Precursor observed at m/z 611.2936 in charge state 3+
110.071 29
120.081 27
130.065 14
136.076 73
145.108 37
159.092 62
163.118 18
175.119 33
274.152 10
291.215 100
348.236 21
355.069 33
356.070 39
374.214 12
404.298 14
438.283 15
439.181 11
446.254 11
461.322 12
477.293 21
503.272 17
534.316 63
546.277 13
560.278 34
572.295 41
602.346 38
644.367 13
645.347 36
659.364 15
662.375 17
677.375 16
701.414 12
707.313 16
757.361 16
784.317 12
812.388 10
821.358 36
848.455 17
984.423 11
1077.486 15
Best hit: (itraq4)-ETQGM(ox)NYWQGWK(itraq4)
Match confidence: 99%
Modifications: an iTRAQ 4-plex tag on the N-terminus, oxidation on M5 and an iTRAQ 4-plex tag on K12 | Chemical formula: C77[13C]6H118N20[15N]2O23S | Calculated monoisotopic mass: 1830.8603 Da | Mass error: -0.7 ppm | Intensity explained: 54% | Cleavages seen: 9 of 11 | Protein: Lysozyme-like protein 1 (Lyzl1, Q9CPX3) | Position in protein: 119-130 | Taxon: Mus musculus | Observed mass: 1830.859 Da | Residues whose order the peaks leave open: T2-G4
Fragment assignments: Imm-Y = 136.076; intact tag = 145.108; Imm-W = 159.092; b1 = 274.152; y1 = 291.215; y2 = 477.293; y3 = 534.316; b4 = 560.278; y4-H2O = 644.367; y4-NH3 = 645.347; y4 = 662.375; b5 = 707.313; b6-CH4SO = 757.361; b6 = 821.358; y5 = 848.455; b7 = 984.423

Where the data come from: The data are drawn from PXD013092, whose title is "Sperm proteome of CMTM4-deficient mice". The specimen is from Mus musculus. The proteins were cleaved with trypsin. Spectra from Q Exactive.